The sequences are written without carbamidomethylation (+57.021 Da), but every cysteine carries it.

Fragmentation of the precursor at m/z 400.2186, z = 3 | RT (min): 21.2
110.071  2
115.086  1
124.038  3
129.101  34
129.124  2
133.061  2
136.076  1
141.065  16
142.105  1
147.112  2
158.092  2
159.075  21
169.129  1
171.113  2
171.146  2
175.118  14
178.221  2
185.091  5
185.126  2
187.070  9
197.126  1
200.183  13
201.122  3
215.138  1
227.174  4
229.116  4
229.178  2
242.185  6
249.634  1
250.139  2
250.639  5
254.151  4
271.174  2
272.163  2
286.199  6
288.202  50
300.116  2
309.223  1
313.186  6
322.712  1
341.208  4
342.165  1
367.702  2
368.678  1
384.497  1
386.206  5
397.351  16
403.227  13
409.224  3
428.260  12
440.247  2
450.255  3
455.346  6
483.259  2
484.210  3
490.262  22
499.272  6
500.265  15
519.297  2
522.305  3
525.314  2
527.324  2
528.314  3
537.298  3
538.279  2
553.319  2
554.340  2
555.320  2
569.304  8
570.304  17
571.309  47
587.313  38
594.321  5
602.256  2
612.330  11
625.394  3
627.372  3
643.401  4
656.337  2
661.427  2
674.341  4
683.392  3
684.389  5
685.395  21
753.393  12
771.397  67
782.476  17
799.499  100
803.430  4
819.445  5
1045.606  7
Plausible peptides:
1. GELKPSPSDLR	very high
Modifications: none; Calculated monoisotopic mass: 1197.6354 Da; Precursor mass error: -1.1 ppm; Intensity explained: 48%; Bond coverage: 10 of 10; From protein: procollagen-proline 4-dioxygenase (PH4alphaEFB, Q9VA69); Position in protein: 308-318; Species: Drosophila melanogaster; Order not shown by the fragments: none
Annotated peaks: y1 at 175.118, y2 at 288.202, y3 at 403.227, y4 at 490.262, y5 at 587.313, y6 at 674.341, y7 at 771.397, y7^2 at 386.206, y8^2 at 450.255, y10^2 at 571.309, b2 at 187.070, b5 at 525.314, b6 at 612.330, y1-NH3 at 158.092, y2-NH3 at 271.174, y5-H2O at 569.304, y6-H2O at 656.337, y7-H2O at 753.393, b5-H2O^2 at 254.151, b6-H2O at 594.321, a2 at 159.075, a3 at 272.163, int. PS at 185.091, int. DL-CO at 201.122, int. DL at 229.116, int. LK at 242.185, int. PSD at 300.116, int. KPS at 313.186

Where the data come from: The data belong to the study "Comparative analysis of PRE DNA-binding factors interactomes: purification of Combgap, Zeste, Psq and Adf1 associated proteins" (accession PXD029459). Sample: Drosophila melanogaster. Sample conditions: strain: S2 cells; material: nuclear extract; extract: immunoprecipitation eluate. The digestion used trypsin. Spectrometer: Orbitrap Fusion Lumos.